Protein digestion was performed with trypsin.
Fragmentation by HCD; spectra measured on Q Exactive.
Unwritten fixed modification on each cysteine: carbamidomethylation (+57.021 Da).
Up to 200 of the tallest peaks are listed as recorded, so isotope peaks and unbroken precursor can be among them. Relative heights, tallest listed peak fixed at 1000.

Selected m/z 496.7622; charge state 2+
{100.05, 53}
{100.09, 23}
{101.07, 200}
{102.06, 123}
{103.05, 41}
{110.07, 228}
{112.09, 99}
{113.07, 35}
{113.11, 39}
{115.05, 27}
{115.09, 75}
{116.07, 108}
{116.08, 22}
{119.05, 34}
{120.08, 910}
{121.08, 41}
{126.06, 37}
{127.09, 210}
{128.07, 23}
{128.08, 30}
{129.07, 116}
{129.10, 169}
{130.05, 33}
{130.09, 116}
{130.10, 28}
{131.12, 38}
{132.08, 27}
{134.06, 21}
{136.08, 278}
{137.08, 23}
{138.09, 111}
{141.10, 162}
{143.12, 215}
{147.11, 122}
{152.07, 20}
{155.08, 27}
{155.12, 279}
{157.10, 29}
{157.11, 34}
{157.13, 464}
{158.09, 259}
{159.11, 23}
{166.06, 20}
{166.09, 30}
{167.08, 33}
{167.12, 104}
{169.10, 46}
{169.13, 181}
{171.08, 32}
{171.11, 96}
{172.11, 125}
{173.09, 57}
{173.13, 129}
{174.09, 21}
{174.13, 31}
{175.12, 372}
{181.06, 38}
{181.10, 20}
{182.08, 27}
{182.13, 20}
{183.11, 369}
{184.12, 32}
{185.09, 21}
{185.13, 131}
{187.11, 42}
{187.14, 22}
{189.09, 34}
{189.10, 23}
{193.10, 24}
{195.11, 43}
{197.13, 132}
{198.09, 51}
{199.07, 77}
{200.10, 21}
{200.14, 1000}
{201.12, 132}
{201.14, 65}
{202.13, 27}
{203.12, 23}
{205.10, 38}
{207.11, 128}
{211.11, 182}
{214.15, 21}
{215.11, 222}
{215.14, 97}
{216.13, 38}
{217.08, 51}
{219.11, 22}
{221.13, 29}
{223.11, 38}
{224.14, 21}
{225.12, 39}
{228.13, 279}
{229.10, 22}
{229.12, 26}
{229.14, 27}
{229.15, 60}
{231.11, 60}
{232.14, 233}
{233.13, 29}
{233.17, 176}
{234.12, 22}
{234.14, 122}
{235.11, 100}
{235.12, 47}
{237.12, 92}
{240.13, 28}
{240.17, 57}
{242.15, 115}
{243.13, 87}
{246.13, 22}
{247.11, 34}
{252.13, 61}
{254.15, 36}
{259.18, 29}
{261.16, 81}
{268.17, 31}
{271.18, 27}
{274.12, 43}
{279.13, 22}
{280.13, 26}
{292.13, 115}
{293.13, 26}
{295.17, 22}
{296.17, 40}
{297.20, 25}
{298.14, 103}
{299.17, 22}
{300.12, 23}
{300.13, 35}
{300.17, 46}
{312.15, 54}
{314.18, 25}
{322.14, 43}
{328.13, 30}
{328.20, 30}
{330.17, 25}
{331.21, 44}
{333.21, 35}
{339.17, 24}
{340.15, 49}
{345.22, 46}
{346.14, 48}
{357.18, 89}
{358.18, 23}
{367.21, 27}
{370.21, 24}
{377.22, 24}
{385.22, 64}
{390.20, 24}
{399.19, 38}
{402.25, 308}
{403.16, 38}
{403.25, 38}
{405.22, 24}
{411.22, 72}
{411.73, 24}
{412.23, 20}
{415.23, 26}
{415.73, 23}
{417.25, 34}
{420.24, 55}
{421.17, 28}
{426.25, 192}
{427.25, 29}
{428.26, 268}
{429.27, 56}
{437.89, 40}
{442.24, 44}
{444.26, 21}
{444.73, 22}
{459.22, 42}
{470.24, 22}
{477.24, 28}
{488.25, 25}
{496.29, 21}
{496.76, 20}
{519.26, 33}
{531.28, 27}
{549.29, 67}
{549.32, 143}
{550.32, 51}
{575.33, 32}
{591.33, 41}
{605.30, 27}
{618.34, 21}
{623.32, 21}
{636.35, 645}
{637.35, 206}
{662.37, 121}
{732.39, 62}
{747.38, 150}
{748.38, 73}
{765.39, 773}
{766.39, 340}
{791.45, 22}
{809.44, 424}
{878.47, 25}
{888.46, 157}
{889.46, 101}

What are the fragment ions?
m/z 200.14: a2
m/z 120.08: imm. F
m/z 765.39: y7
m/z 636.35: y6
m/z 175.12: y1
m/z 766.39: y7 isotope
m/z 402.25: y4
m/z 228.13: b2
m/z 158.09: y1-NH3
m/z 232.14: y2
m/z 215.11: y2-NH3
m/z 637.35: y6 isotope
m/z 211.11: b2-NH3
m/z 747.38: y7-H2O
m/z 102.06: imm. E
m/z 292.13: int SFG
m/z 112.09: imm. R-NH3
m/z 357.18: b3
m/z 748.38: y7-H2O isotope
m/z 201.14: a2 isotope
m/z 385.22: y4-NH3
m/z 312.15: int LES-H2O
m/z 340.15: b3-NH3
m/z 345.22: y3
m/z 274.12: int SFG-H2O
m/z 121.08: imm. F isotope
m/z 403.25: y4 isotope
m/z 157.11: y1-H2O
m/z 328.20: y3-NH3
m/z 421.17: int ESFG
m/z 477.24: int LESF
m/z 229.14: b2 isotope
m/z 293.13: int SFG isotope
m/z 488.25: prec-NH3++
m/z 878.47: y8
m/z 330.17: int LES
m/z 339.17: b3-H2O
m/z 358.18: b3 isotope
m/z 618.34: y6-H2O

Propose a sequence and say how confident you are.
NLESFGIGR, secure

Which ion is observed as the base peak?
Assignment for m/z 200.14: a2, i.e. the first 2 residues (NL), charge 1+, minus CO.

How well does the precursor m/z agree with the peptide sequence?
The error is +1.2 ppm, given a calculated m/z of 496.7616.

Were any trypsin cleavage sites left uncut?
Zero missed sites.